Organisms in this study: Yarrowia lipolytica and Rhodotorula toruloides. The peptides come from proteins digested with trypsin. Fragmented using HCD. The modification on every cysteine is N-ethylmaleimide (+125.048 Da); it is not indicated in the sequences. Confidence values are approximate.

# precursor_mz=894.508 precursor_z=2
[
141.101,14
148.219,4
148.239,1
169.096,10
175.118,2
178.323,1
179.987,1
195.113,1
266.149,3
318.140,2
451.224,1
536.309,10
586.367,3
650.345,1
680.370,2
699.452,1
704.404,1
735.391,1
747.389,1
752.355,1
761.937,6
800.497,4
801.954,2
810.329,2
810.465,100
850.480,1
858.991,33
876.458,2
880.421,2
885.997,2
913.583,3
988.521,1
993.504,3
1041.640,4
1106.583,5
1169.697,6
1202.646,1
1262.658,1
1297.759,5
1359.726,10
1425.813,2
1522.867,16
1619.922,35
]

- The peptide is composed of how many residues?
  Length: 16 residues.

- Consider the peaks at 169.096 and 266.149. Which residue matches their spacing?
  Observed 97.053, residue mass 97.053, matched to proline (P).

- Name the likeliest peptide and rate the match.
  APPPQQQQITLGQILR
Est. probability: 99%

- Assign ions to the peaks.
  y1 at 175.118; y5 at 586.367; y6 at 699.452; y7 at 800.497; y8 at 913.583; y9 at 1041.640; y10 at 1169.697; y11 at 1297.759; y12 at 1425.813; y13 at 1522.867; y13^2 at 761.937; y14 at 1619.922; y14^2 at 810.465; y15^2 at 858.991; b2 at 169.096; b3 at 266.149; b9 at 988.521; b11 at 1202.646; y12-H2O^2 at 704.404; y14-NH3^2 at 801.954; y15-NH3^2 at 850.480; a2 at 141.101; p-NH3^2 at 885.997; int(PP) at 195.113

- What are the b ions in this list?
  b2, b3, b9 and b11.

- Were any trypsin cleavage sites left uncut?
  There are none.